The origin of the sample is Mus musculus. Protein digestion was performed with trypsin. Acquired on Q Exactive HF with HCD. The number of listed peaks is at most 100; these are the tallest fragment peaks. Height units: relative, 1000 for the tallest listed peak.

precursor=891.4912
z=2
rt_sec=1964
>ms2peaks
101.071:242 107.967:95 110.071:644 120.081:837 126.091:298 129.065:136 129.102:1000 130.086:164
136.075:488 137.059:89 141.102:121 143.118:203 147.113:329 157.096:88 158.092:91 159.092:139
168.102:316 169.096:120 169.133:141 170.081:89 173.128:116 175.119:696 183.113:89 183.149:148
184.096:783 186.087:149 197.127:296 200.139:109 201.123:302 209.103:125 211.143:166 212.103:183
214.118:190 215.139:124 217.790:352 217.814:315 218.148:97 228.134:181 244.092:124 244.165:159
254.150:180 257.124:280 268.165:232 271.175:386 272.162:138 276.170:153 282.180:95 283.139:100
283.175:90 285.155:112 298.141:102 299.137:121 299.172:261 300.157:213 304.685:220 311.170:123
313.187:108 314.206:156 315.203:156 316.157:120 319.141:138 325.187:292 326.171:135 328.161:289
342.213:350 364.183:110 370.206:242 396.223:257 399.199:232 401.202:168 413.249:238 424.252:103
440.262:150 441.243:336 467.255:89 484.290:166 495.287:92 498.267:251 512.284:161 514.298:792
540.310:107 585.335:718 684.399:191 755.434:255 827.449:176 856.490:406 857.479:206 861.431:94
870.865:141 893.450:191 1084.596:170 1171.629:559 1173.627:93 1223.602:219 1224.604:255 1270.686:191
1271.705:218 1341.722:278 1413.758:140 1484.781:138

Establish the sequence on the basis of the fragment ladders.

Precursor (2+) at m/z 891.4912: neutral mass 1780.968 Da.

y-ion series, C-terminus onward, starting at 19.018 (water plus a proton):
y1 175.119: +156.101 = R
y ion 514.298: +339.179 = an open gap
y ion 585.335: +71.037 = A
y ion 684.399: +99.064 = V
y ion 755.434: +71.035 = A
y ion 856.490: +101.056 = T
y ion 1084.596: +228.106 = tentatively D + L/I, or E + V, or M + P, order unknown
y ion 1171.629: +87.033 = S
y ion 1270.686: +99.057 = V
y ion 1341.722: +71.036 = A
From the end of the y ladder to the whole peptide (MH+): 440.25 = an open gap

b series, read from the N-terminus, starting from a proton (1.007):
b ion 129.065: +128.058 = tentatively Q, or A + G, order unknown
b ion 186.087: +57.022 = G
b ion 299.172: +113.085 = L/I
b ion 370.206: +71.034 = A
b ion 441.243: +71.037 = A
b ion 512.284: +71.041 = A

Sequence with mass gaps: [gap 128.058]GLAAAVS[gap 228.106]TAVA[gap 339.179]R. Any L could be I.

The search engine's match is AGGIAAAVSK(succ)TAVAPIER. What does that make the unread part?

The gap of 128.058 is AG, calculated 128.059.
The gap of 228.106 is K(succ), calculated 228.111.
The gap of 339.179 is PIE, calculated 339.179.
Peptide mass: 1780.968 Da (calculated).

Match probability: 0.90
Fragment ions: a2+ 101.071 | b2+ 129.065 | a3+ 158.092 | y1+ 175.119 | b3+ 186.087 | internal AAA 214.118 | internal GGI 228.134 | internal TAV-H2O 254.150 | internal VAP 268.165 | a4+ 271.175 | internal TAV 272.162 | internal API 282.180 | b4+ 299.172 | internal GIAA 313.187 | a5+ 342.213 | b5+ 370.206 | internal K(succ)TA 401.202 | a6+ 413.249 | b6+ 441.243 | a7+ 484.290 | b7+ 512.284 | y4+ 514.298 | y5+ 585.335 | y6+ 684.399 | y7+ 755.434 | y16++ 827.449 | y8+ 856.490 | y9+ 1084.596 | y10+ 1171.629 | y11+ 1270.686 | y12+ 1341.722